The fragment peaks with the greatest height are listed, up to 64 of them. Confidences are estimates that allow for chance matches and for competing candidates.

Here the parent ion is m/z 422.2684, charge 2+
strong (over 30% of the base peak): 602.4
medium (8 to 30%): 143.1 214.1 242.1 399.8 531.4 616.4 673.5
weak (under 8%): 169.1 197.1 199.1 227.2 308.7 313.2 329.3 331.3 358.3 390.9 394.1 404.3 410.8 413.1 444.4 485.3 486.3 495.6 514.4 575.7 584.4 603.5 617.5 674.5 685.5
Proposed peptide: [Carbamidomethyl]-IAASLALK - 0.85
Monoisotopic mass: 842.5226 Da; Source protein: Elongation factor G (fusA, A6QEJ9); Residues: 583-590; Taxon: Staphylococcus aureus
Ions assigned:
602.4,y6
673.5,y7
214.1,a2
242.1,b2
143.1,a1
531.4,y5
603.5,y6 isotope
485.3,a5
514.4,y5-NH3
674.5,y7 isotope
331.3,y3

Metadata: Species: Staphylococcus aureus subsp. aureus str. Newman. Conditions of this sample: strain: Newman; material: cells; medium: chemically defined medium without methionine; treatment: methionine addition after methionine deprivation; dose: 10 mM methionine; time: 240 min after methionine addition; method: Orbitrap Elite, label-free. The peptides result from digestion with trypsin. Note that fragmentation was by CID. Fragment masses are of low resolution, good to about 0.5 m/z.